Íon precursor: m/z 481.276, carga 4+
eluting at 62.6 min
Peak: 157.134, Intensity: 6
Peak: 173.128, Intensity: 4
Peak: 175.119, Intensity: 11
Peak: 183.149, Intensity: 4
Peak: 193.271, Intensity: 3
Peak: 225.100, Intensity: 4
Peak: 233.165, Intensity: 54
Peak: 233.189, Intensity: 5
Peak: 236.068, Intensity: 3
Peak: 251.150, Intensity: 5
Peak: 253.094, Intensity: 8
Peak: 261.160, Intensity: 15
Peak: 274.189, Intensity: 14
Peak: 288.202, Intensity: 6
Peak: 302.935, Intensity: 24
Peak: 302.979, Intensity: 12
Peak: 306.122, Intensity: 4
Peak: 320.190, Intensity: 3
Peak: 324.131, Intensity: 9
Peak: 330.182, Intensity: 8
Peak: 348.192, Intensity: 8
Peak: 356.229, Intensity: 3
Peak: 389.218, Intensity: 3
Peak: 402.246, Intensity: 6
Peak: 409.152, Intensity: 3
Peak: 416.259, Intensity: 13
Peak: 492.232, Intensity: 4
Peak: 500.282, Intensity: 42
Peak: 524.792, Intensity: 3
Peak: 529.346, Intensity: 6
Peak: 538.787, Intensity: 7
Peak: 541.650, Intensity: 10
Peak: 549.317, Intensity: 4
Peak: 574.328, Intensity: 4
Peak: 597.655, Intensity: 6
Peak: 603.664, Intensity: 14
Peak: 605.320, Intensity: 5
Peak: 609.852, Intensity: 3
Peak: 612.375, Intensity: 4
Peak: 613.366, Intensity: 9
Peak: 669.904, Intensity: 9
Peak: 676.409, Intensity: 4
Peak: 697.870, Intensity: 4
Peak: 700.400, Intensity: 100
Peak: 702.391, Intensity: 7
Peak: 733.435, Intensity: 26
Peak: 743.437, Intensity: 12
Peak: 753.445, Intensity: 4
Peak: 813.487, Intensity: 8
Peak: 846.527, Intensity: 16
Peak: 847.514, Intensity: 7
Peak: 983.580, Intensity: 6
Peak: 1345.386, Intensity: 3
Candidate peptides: {"LADHFGGKLHLGFIQIR": "99%"}
PTMs: none; Calculated monoisotopic mass: 1921.0686 Da; Explained intensity: 29%; From protein: Putative RNA-binding protein Luc7-like 1 (LUC7L, Q9NQ29); Residues: 206-222; Protein's organism: Homo sapiens; Precursor neutral mass: 1921.075 Da; Order not shown by the fragments: A2-D3, G6-L9
Labelled peaks:
157.134  a2
175.119  y1
288.202  y2
324.131  internal ADH
356.229  internal GGKL
389.218  internal FIQ
416.259  y3
529.346  y4
538.787  b10++
541.650  y14+++
603.664  y16+++
669.904  y12++
676.409  y5
733.435  y6
743.437  y13++
846.527  y7
983.580  y8
Another precursor seems to contribute: FLSLPEVR [z=2] - b2 261.160, y2 274.189, b3 348.192, y4 500.282, y5 613.366, y6 700.400, y7 813.487

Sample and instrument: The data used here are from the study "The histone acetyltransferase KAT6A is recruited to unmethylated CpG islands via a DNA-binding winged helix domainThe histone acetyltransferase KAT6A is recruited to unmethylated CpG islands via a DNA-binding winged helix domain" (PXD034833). Sample source (organism): Homo sapiens. Sample conditions: strain: HEK293; material: cells; extract: FLAG immunoprecipitation. Enzyme used for proteolysis: trypsin. MS2 spectra: HCD, acquired on Q Exactive HF.